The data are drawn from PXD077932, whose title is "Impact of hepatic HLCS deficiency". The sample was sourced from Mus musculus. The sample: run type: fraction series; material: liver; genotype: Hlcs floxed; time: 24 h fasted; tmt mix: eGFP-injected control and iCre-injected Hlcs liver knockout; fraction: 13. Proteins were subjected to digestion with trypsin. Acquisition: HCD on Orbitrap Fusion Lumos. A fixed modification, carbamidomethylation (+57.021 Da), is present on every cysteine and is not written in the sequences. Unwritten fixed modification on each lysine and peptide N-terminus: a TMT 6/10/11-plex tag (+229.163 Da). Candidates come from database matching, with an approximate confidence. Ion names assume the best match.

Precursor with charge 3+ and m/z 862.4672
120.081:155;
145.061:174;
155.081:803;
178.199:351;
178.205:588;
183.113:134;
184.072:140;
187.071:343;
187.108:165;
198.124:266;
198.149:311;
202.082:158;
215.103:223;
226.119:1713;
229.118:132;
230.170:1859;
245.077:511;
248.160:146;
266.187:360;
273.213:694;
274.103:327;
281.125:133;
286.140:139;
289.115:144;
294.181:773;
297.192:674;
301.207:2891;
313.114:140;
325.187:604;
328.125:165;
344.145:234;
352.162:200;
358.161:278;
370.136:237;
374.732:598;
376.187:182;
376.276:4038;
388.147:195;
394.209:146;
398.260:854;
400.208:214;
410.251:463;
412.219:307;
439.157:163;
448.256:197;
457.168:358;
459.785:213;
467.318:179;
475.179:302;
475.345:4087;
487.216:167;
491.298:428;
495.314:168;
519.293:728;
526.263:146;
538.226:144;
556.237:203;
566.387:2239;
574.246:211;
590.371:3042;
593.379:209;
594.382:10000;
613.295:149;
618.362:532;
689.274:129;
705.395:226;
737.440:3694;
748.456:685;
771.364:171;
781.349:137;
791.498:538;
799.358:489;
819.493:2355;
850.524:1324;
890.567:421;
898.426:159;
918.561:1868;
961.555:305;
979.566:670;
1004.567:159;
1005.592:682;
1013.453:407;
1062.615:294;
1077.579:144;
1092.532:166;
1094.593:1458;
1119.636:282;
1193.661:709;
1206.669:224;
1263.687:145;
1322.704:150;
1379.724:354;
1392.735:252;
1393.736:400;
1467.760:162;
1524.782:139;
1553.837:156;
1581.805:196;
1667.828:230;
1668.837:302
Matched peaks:
  594.382 b4+
  475.345 y2+
  376.276 y1+
  737.440 y4+
  590.371 y3+
  301.207 b1+
  819.493 b7+
  566.387 a4+
  918.561 b8+
  230.170 whole tag
  226.119 int PGA
  1094.593 y7+
  850.524 y5+
  398.260 b2+
  155.081 int PG
  294.181 int PPV
  519.293 int PPVPGA
  1193.661 y8+
  273.213 a1+
  748.456 b6+
  1005.592 b9+
  979.566 y6+
  325.187 int VPGA
  791.498 a7+
  245.077 int DE
  890.567 a8+
  1393.736 b14+ isotope
  1379.724 y10+
  187.071 int GE
  274.103 int SGE
  412.219 int PGAVS
  961.555 y6-H2O+
  1668.837 y14+ isotope
  1062.615 b10+
  1119.636 b11+
  358.161 int DEL
  1392.735 b14+
  344.145 int EVD
  1667.828 y14+
  1206.669 b12+
  215.103 int VD
  448.256 int PPVPG
  376.187 int LFD
  467.318 a3+
  145.061 int SG
  495.314 b3+
  187.108 int VS
  202.082 int SGG
  120.081 imm. F
  1322.704 y9+
  1263.687 b13+
  289.115 int SGGS
  184.072 int SGG-H2O
  286.140 int GEV
  229.118 int EV
Peptide call: APPVPGAVSGGSGEVDELFDVK
Certainty: 99%
Next best: -
Modifications: only the fixed ones
Calculated monoisotopic mass: 2584.3790 Da
Error: +0.3 ppm
From protein: Coatomer subunit epsilon (Cope, O89079)
Residues: 2-23
Order taken from the database: P5-G6